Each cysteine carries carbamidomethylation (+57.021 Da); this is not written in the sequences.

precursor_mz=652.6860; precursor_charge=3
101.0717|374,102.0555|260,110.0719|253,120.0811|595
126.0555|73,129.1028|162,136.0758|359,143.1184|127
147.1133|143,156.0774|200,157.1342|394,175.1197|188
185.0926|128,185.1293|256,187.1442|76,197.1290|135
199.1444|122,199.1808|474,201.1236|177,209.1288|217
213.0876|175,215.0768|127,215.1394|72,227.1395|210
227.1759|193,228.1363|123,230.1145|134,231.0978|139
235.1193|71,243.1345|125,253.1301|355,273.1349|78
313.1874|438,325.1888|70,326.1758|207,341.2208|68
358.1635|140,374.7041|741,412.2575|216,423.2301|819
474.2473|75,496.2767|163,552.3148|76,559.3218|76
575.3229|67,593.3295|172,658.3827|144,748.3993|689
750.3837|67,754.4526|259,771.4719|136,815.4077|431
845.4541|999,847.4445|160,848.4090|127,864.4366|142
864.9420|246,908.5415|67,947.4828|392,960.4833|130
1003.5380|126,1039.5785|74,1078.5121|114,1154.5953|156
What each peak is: 845.4541 [y8]; 423.2301 [y8++]; 374.7041 [y7++]; 748.3993 [y7]; 313.1874 [b3]; 157.1342 [a2]; 101.0717 [imm(Q)]; 253.1301 [y2]; 102.0555 [imm(E)]; 754.4526 [b8]; 185.1293 [b2]; 110.0719 [imm(H)]; 412.2575 [b4]; 326.1758 [y6++]; 156.0774 [y1]; 201.1236 [int LS]; 213.0876 [int DP]; 593.3295 [int PPPSLT]; 496.2767 [int PPSLT]; 358.1635 [int LED]; 197.1290 [int LT-H2O]; 230.1145 [int SAA]; 960.4833 [y9]; 185.0926 [int PS]; 243.1345 [int LE]; 228.1363 [int QV]; 187.1442 [int LT-CO]; 215.1394 [int LT]; 235.1193 [y2-H2O]; 341.2208 [int LQV]
Best hit: ALQVLSAALEDPPPSLTPH
Match probability: 99%
PTMs: none; Calculated monoisotopic mass: 1955.0364 Da; Matched intensity: 58%; Cleavages seen: 10 of 18; Measured neutral mass: 1955.036 Da; Cleavage: one end was not made by the enzyme; Residues the ladder does not order: A1-L2, L5-A8, L9-E10, P14-T17

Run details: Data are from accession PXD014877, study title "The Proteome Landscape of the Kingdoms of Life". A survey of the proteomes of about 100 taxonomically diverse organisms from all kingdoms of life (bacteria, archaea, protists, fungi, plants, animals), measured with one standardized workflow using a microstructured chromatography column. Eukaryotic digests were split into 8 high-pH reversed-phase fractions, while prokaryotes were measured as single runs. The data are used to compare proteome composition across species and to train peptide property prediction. Recorded for this sample: organism: Gallus gallus; fraction: high-pH fraction 7. The protein sample was treated with trypsin for digestion. Run on Q Exactive, fragmented with HCD.